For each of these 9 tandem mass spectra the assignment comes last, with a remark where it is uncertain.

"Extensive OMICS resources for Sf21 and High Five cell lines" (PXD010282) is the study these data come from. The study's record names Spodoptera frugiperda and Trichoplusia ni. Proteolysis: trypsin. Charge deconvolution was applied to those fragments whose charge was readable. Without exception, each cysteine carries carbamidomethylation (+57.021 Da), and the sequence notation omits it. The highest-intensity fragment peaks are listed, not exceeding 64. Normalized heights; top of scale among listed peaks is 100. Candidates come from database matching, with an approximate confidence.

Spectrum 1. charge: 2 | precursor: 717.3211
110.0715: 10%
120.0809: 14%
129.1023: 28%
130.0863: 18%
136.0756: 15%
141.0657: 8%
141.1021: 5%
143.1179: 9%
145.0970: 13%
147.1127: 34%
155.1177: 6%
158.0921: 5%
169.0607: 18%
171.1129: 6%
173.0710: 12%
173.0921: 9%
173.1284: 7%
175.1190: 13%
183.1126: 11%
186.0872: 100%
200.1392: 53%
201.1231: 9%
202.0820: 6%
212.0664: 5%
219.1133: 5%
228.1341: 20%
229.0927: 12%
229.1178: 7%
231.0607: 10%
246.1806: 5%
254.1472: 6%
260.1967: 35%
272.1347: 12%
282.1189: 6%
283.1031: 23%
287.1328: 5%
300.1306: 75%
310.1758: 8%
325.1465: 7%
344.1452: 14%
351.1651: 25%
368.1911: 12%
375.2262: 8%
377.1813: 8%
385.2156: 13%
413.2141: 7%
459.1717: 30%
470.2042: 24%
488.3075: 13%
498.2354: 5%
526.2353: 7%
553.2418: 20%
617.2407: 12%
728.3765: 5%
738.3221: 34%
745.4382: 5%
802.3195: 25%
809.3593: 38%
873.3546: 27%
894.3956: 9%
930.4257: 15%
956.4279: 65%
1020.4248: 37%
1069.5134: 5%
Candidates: {"ANNIFAGQM(ox)CYK picked at isotope +1": "confident"}
Peak identities: [(120.08, "imm. F"), (129.10, "y1-H2O"), (130.09, "y1-NH3"), (136.08, "imm. Y"), (147.11, "y1"), (158.09, "a2"), (169.06, "b2-NH3"), (186.09, "b2"), (200.14, "int NI-CO"), (219.11, "int FA"), (228.13, "int NI"), (229.09, "int NN"), (272.13, "a3"), (282.12, "b3-H2O"), (283.10, "b3-NH3"), (300.13, "b3"), (310.18, "y2"), (385.22, "a4"), (413.21, "b4"), (470.20, "y3"), (553.24, "y4-CH4SO"), (617.24, "y4"), (738.32, "y6-CH4SO"), (802.32, "y6"), (809.36, "y7-CH4SO"), (873.35, "y7"), (956.43, "y8-CH4SO"), (1020.42, "y8"), (1069.51, "y9-CH4SO")]

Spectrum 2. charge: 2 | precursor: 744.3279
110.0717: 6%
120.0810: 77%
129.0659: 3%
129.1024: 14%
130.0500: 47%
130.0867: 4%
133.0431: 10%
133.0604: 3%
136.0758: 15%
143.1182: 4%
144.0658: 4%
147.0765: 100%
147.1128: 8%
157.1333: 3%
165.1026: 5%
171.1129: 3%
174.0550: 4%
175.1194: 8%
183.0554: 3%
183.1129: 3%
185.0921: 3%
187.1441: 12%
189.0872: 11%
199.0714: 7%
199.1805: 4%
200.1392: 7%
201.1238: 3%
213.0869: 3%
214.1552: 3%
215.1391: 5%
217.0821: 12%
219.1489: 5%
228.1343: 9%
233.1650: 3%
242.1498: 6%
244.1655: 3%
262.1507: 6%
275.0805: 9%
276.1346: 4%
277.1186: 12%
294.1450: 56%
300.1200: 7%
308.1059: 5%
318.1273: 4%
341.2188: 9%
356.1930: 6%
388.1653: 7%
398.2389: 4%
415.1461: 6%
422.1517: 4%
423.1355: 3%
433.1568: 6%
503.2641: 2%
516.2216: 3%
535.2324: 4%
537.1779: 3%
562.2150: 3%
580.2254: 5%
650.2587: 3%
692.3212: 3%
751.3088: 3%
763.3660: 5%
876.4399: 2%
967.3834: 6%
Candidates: {"DTTDFCNIQVFQ": "confident"}
Peak identities: [(120.08, "imm. F"), (129.07, "y1-H2O"), (130.05, "y1-NH3"), (133.04, "imm. C(cam)"), (147.08, "y1"), (189.09, "a2"), (199.07, "b2-H2O"), (200.14, "int NI-CO"), (214.16, "int IQ-CO"), (217.08, "b2"), (228.13, "int NI"), (242.15, "int IQ"), (275.08, "int CN"), (276.13, "y2-H2O"), (277.12, "y2-NH3"), (294.15, "y2"), (300.12, "b3-H2O"), (308.11, "int FC"), (318.13, "b3"), (341.22, "int IQV"), (356.19, "int NIQ"), (388.17, "int CNI"), (415.15, "b4-H2O"), (422.15, "int FCN"), (423.14, "int DFC"), (433.16, "b4"), (503.26, "y4-H2O"), (516.22, "int CNIQ"), (535.23, "int FCNI"), (537.18, "int DFCN"), (562.22, "b5-H2O"), (580.23, "b5"), (967.38, "b8")]

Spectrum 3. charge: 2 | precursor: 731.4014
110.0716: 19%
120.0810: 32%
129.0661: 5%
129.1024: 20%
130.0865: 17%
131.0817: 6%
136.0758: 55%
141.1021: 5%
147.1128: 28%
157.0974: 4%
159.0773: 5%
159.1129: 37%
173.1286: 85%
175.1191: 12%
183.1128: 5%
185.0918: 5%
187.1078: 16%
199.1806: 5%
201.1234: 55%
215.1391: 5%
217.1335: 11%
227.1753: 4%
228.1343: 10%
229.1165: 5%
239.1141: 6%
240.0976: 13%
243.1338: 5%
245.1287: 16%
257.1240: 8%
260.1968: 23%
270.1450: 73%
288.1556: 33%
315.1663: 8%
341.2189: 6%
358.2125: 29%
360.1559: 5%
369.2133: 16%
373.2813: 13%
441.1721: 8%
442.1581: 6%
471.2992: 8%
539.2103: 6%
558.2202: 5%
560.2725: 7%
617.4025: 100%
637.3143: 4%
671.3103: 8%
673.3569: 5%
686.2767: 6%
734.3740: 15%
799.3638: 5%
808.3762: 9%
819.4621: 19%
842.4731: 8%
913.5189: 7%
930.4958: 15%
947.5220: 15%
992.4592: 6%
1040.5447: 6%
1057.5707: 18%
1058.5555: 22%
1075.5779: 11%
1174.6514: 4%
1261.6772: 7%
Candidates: {"SLSVQQSDPFLLK": "confident"}
Peak identities: [(120.08, "imm. F"), (129.10, "y1-H2O"), (130.09, "y1-NH3"), (147.11, "y1"), (159.11, "int SV-CO"), (173.13, "a2"), (183.11, "b2-H2O"), (187.11, "int SV"), (199.18, "int LL-CO"), (201.12, "b2"), (217.13, "int PF-CO"), (227.18, "int LL"), (228.13, "int VQ"), (245.13, "int PF"), (257.12, "int QQ"), (260.20, "y2"), (270.15, "b3-H2O"), (288.16, "b3"), (315.17, "int SVQ"), (358.21, "int PFL"), (360.16, "int DPF"), (369.21, "b4-H2O"), (373.28, "y3"), (471.30, "int PFLL"), (617.40, "y5"), (819.46, "y7"), (930.50, "y8-NH3"), (947.52, "y8"), (1057.57, "y9-H2O"), (1058.56, "y9-NH3"), (1075.58, "y9"), (1174.65, "y10"), (1261.68, "y11")]

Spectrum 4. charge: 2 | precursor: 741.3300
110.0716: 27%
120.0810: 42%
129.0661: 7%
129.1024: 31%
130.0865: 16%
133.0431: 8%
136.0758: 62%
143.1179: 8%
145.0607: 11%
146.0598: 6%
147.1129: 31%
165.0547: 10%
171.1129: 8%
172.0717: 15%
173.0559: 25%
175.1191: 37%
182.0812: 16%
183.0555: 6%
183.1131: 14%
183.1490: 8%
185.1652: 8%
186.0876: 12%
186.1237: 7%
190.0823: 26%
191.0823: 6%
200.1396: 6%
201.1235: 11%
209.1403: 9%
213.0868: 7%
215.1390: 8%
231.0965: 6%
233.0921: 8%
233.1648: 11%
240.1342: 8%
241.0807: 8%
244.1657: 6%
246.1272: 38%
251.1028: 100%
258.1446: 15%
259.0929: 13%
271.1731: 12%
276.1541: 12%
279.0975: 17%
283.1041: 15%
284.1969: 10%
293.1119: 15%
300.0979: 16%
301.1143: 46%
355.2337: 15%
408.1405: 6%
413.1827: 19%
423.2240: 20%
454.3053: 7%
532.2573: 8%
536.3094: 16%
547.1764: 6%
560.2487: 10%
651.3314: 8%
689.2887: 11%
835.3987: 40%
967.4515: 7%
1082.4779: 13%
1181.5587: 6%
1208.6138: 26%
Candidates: {"DGQVDNW(ox)DLFEK": "likely"}
Peak identities: [(120.08, "imm. F"), (129.10, "y1-H2O"), (130.09, "y1-NH3"), (145.06, "a2"), (147.11, "y1"), (173.06, "b2"), (258.14, "y2-H2O"), (276.15, "y2"), (283.10, "b3-H2O"), (301.11, "b3"), (423.22, "y3"), (536.31, "y4"), (547.18, "int DNW(ox)D"), (651.33, "y5"), (835.40, "y6-H2O"), (967.45, "y7"), (1082.48, "y8")]

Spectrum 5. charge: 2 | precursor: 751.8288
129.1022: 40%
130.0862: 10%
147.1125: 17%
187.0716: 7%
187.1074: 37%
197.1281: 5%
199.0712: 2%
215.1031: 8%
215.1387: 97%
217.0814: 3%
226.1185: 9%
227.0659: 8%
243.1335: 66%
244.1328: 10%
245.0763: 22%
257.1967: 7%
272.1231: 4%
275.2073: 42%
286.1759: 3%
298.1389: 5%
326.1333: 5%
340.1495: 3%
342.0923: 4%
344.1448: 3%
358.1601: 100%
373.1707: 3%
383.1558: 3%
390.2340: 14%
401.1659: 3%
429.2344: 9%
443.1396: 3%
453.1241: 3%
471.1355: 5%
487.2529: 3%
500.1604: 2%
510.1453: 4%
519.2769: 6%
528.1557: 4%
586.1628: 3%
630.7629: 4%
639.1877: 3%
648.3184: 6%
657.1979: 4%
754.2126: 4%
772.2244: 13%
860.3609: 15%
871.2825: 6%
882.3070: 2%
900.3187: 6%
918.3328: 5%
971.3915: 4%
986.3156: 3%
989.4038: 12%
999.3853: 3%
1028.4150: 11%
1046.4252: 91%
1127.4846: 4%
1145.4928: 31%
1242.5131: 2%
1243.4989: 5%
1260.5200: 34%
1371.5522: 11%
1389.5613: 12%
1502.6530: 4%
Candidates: {"IEDVGEDD(-h2o)EEDKK": "likely", "IEDVGED(-h2o)DEEDKK": "unlikely"}
Same sequence; the site is what is uncertain.
Peak identities for the leading candidate: [(129.10, "y1-H2O"), (130.09, "y1-NH3"), (147.11, "y1"), (187.07, "int GE"), (187.11, "int DV-CO"), (199.07, "int D(-h2o)E-CO"), (215.10, "int DV"), (215.14, "a2"), (217.08, "int ED-CO"), (227.07, "int D(-h2o)E"), (243.13, "b2"), (245.08, "int ED"), (257.20, "y2-H2O"), (272.12, "int DVG"), (275.21, "y2"), (326.13, "int EDV-H2O"), (340.15, "b3-H2O"), (342.09, "int EDD(-h2o)"), (344.14, "int EDV"), (358.16, "b3"), (373.17, "y6(2+)"), (390.23, "y3"), (401.17, "int EDVG"), (471.14, "int EDD(-h2o)E"), (519.28, "y4"), (630.76, "y11(2+)"), (648.32, "y5"), (860.36, "y7"), (971.39, "y8-H2O"), (989.40, "y8"), (1028.42, "y9-H2O"), (1046.43, "y9"), (1127.48, "y10-H2O"), (1145.49, "y10"), (1242.51, "y11-H2O"), (1243.50, "y11-NH3"), (1260.52, "y11"), (1371.55, "y12-H2O"), (1389.56, "y12"), (1502.65, "prec")]

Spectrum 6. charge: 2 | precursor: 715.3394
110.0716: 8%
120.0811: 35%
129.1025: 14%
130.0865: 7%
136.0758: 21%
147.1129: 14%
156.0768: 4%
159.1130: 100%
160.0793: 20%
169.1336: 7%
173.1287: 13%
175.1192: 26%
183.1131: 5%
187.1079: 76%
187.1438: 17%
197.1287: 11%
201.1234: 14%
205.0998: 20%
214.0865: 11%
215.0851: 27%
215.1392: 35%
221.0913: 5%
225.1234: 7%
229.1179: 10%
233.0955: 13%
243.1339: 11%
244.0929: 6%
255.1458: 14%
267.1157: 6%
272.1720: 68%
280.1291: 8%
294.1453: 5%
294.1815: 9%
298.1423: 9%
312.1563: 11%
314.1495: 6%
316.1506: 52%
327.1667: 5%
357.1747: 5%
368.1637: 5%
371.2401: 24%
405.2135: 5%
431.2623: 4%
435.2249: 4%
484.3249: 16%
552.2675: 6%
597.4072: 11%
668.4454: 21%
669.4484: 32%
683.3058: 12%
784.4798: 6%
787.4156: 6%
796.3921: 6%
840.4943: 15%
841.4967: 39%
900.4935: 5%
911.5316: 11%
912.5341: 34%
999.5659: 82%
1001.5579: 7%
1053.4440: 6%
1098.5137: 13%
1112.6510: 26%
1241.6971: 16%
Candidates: {"MTVSNTIMEEFK": "confident"}
Peak identities: [(120.08, "imm. F"), (129.10, "y1-H2O"), (130.09, "y1-NH3"), (147.11, "y1"), (205.10, "a2"), (215.09, "b2-H2O"), (233.10, "b2"), (294.18, "y2"), (405.21, "y3-H2O"), (552.27, "y4"), (683.31, "y5"), (796.39, "y6"), (1098.51, "y9")]

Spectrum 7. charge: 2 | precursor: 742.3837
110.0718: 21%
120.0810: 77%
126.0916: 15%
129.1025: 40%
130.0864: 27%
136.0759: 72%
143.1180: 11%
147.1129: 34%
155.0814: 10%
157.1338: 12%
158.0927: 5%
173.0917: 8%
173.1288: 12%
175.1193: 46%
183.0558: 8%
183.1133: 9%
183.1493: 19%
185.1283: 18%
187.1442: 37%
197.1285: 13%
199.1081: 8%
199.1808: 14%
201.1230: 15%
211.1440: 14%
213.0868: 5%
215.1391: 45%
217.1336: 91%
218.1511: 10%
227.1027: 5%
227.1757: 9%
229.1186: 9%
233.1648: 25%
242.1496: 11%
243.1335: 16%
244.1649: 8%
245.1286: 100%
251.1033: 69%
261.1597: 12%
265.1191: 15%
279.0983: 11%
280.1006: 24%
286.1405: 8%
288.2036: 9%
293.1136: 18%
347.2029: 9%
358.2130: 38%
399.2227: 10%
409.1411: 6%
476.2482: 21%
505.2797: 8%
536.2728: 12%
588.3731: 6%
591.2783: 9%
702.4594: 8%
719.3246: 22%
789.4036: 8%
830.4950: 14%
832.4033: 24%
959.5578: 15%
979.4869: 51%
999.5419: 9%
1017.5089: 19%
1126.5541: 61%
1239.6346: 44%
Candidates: {"PFLFFIQDEATR": "confident"}
Peak identities: [(120.08, "imm. F"), (155.08, "int AT-H2O"), (158.09, "y1-NH3"), (173.09, "int AT"), (175.12, "y1"), (217.13, "a2"), (233.16, "int FL-CO"), (242.15, "int IQ"), (245.13, "b2"), (261.16, "int FL"), (347.20, "y3"), (358.21, "b3"), (476.25, "y4"), (505.28, "b4"), (591.28, "y5"), (719.32, "y6"), (832.40, "y7"), (979.49, "y8"), (1126.55, "y9"), (1239.63, "y10")]

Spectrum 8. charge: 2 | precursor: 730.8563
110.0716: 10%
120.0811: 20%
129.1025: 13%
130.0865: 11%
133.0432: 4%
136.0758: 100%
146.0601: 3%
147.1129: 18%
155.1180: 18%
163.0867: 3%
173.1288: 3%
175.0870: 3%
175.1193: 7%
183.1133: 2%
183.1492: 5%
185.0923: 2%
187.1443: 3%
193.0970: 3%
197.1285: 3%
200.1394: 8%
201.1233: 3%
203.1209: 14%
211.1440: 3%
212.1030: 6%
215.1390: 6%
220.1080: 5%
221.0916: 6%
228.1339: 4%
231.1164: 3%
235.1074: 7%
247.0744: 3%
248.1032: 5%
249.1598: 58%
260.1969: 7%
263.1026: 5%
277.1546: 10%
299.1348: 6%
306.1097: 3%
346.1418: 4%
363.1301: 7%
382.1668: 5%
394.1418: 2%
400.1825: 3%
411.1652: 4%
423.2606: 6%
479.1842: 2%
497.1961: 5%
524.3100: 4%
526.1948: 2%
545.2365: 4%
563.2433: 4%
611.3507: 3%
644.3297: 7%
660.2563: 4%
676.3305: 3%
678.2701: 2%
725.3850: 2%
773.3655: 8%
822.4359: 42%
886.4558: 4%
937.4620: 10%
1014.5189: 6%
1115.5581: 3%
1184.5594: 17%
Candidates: {"LYGW(kyn)DPNSTYIK": "probable"}
Peak identities: [(129.10, "y1-H2O"), (130.09, "y1-NH3"), (136.08, "imm. Y"), (147.11, "y1"), (193.10, "int YG-CO"), (212.10, "int PN"), (220.11, "int GW(kyn)-CO"), (221.09, "int YG"), (248.10, "int GW(kyn)"), (249.16, "a2"), (260.20, "y2"), (277.15, "b2"), (299.13, "int PNS"), (306.11, "int W(kyn)D"), (363.13, "int GW(kyn)D"), (400.18, "int PNST"), (411.17, "int YGW(kyn)"), (423.26, "y3"), (524.31, "y4"), (526.19, "int YGW(kyn)D"), (563.24, "int PNSTY"), (676.33, "int PNSTYI"), (725.39, "y6"), (822.44, "y7"), (937.46, "y8"), (1184.56, "y10")]

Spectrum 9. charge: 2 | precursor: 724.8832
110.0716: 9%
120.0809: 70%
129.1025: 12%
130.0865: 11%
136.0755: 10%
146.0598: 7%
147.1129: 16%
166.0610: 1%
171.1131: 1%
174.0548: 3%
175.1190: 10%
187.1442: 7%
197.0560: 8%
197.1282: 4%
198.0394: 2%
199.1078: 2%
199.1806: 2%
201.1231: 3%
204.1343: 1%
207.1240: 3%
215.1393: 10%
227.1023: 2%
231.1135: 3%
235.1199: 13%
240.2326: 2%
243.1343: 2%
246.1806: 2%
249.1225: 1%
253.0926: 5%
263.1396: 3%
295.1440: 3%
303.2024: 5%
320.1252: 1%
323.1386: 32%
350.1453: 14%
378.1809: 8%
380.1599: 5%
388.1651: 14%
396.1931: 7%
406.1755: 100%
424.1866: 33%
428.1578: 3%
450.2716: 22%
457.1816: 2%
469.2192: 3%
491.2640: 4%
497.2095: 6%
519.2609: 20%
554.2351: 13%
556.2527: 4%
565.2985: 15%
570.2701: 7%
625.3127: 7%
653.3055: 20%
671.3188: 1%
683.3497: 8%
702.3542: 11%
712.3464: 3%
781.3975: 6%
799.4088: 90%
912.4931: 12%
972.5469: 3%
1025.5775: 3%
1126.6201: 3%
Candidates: {"(fo)-FFTLIPHDFGVK": "probable"}
Peak identities: [(110.07, "imm. H"), (120.08, "imm. F"), (129.10, "y1-H2O"), (130.09, "y1-NH3"), (147.11, "y1"), (187.14, "int TL-CO"), (197.13, "int TL-H2O"), (207.12, "int PH-CO"), (215.14, "int TL"), (231.11, "int FT-H2O"), (235.12, "int PH"), (246.18, "y2"), (249.12, "int FT"), (253.09, "int HD"), (295.14, "a2"), (303.20, "y3"), (320.13, "int DFG"), (323.14, "b2"), (350.15, "int PHD"), (396.19, "a3"), (406.18, "b3-H2O"), (424.19, "b3"), (450.27, "y4"), (457.18, "int HDFG"), (519.26, "b4-H2O"), (554.24, "int PHDFG"), (565.30, "y5"), (653.31, "int PHDFGV"), (702.35, "y6"), (781.40, "y7-H2O"), (799.41, "y7"), (912.49, "y8"), (1025.58, "y9"), (1126.62, "y10")]